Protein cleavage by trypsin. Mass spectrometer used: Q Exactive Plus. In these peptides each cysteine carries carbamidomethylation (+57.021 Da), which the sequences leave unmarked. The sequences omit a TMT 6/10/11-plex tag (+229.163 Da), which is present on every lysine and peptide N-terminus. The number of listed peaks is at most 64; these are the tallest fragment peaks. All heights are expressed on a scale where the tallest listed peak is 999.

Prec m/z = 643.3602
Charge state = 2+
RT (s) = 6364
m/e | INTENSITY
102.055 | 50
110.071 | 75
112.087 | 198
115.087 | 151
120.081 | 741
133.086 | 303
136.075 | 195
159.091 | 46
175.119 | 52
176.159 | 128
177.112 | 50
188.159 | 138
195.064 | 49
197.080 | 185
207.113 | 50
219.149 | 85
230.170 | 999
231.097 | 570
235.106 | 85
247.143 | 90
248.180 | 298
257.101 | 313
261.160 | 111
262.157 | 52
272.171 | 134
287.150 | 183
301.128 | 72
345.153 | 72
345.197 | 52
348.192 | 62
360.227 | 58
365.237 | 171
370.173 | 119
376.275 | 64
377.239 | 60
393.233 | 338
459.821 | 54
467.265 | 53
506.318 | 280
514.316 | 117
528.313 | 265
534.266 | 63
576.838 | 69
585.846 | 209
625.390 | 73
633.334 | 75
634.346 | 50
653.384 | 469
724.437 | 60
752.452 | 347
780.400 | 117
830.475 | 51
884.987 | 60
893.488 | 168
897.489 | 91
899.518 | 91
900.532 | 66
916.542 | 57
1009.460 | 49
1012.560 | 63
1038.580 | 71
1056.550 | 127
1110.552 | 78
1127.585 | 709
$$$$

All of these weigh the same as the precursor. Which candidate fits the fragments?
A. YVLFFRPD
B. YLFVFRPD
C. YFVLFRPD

It's B: YLFVFRPD. Ion matches (b and y): 8 for A, 12 for B and 8 for C.

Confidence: high, 99%
Annotation:
230.170 → intact tag
120.081 → immonium F
231.097 → y2
653.384 → b3
752.452 → b4
393.233 → b1
506.318 → b2
528.313 → b6^2
112.087 → immonium R-NH3
136.075 → immonium Y
365.237 → a1
893.488 → y7
370.173 → y3-NH3
780.400 → y6
261.160 → internal-LF
899.518 → b5
247.143 → internal-FV
219.149 → internal-FV-CO
633.334 → y5
625.390 → a3
576.838 → b7^2
534.266 → y4
360.227 → internal-LFV